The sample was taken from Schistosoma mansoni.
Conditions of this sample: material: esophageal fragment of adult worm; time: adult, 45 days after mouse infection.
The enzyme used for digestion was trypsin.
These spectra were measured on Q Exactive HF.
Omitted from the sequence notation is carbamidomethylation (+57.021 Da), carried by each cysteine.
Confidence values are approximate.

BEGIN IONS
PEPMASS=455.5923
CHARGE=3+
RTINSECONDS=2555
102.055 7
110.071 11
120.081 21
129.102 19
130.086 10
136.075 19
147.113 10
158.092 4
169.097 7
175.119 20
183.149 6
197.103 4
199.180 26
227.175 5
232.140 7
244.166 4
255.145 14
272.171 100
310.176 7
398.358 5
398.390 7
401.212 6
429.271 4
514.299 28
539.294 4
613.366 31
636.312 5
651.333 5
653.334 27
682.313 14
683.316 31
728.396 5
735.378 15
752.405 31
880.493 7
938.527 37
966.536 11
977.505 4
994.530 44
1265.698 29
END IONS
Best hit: VNGRPLDVLEPR, 0.99
Mods: none; Precursor error: -1.6 ppm; Cleavages seen: 8 of 11; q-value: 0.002; Taxon: Schistosoma mansoni; Neutral mass: 1363.755 Da
Marked peaks: y1 +R (175.119), y2 +P (272.171), y3 +E (401.212), y4 +L (514.299), y5 +V (613.366), y6 +D (728.396), y8 +PL (938.527), y11 +NGR (1265.698), b7 (752.405), y1-NH3 (158.092), y2-NH3 (255.145), b7-NH3 (735.378), imm. E (102.055)